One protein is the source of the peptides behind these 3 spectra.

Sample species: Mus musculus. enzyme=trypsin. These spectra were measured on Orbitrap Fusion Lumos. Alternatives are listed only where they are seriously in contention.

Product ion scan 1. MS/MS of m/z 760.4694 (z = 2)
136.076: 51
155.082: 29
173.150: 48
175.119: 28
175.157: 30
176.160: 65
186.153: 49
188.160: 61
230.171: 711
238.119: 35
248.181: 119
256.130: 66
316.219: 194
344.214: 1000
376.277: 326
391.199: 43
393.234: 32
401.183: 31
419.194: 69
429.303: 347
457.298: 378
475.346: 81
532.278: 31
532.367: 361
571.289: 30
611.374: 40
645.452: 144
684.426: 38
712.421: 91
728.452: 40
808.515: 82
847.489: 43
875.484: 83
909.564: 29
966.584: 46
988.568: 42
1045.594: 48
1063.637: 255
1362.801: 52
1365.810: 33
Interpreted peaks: 376.277 = y1; 475.346 = y2; 532.367 = y3; 645.452 = y4; 808.515 = y5; 909.564 = y6; 966.584 = y7; 1063.637 = y8; 344.214 = b1; 457.298 = b2; 611.374 = b4; 712.421 = b5; 875.484 = b6; 988.568 = b7; 1045.594 = b8; 316.219 = a1; 429.303 = a2; 684.426 = a5; 847.489 = a6; 155.082 = internal-PG; 238.119 = internal-PGT-H2O; 256.130 = internal-PGT; 419.194 = internal-PGTY; 532.278 = internal-PGTYI; 136.076 = Y immonium; 230.171 = intact tag
Sequence: [+229.1629]-NLPGTYIGVK[+229.1629] (prob. 0.99)

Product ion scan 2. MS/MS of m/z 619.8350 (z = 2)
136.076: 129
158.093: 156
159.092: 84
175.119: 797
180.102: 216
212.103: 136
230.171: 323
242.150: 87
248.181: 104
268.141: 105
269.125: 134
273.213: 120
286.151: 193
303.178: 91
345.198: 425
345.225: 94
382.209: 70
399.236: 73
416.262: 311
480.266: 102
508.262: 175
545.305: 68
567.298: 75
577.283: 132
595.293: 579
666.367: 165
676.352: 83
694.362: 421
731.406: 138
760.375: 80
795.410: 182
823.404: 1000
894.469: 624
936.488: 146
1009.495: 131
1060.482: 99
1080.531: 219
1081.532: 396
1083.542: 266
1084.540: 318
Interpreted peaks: 175.119 = y1; 303.178 = y2; 416.262 = y3; 545.305 = y4; 731.406 = y6; 894.469 = y7; 345.198 = b1; 508.262 = b2; 595.293 = b3; 694.362 = b4; 823.404 = b5; 936.488 = b6; 158.093 = y1-NH3; 286.151 = y2-NH3; 399.236 = y3-NH3; 577.283 = b3-H2O; 676.352 = b4-H2O; 480.266 = a2; 567.298 = a3; 666.367 = a4; 795.410 = a5; 242.150 = internal-LQ; 136.076 = Y immonium; 230.171 = intact tag
Sequence: [+229.1629]-DYSVELQR (prob. 0.99)

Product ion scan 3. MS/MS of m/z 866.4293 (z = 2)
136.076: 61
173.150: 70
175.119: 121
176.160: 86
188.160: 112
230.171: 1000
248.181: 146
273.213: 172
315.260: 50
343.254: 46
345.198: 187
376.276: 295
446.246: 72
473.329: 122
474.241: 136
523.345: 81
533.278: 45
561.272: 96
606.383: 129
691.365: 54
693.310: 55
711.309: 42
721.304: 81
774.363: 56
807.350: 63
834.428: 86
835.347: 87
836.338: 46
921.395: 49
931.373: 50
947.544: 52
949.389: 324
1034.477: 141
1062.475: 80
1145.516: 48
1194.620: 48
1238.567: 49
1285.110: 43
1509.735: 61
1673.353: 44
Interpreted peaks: 376.276 = y1; 523.345 = y2; 345.198 = b1; 474.241 = b2; 561.272 = b3; 721.304 = b4; 835.347 = b5; 949.389 = b6; 1062.475 = b7; 606.383 = y3-CH4SO; 1194.620 = y8-CH4SO; 931.373 = b6-H2O; 1145.516 = b8-CH4SO; 446.246 = a2; 533.278 = a3; 693.310 = a4; 807.350 = a5; 921.395 = a6; 1034.477 = a7; 834.428 = precursor-CH4SO++; 230.171 = intact tag
Sequence: [+229.1629]-DESC[+57.0215]NNIM[+15.9949]FK[+229.1629] (prob. 0.99)

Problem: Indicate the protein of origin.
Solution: Interleukin-33 (Il33, Q8BVZ5).

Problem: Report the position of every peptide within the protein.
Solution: DYSVELQR (199-206), NLPGTYIGVK (233-242), DESCNNIMFK (253-262).

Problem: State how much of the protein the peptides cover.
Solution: 28 of 266 amino acid residues (11%).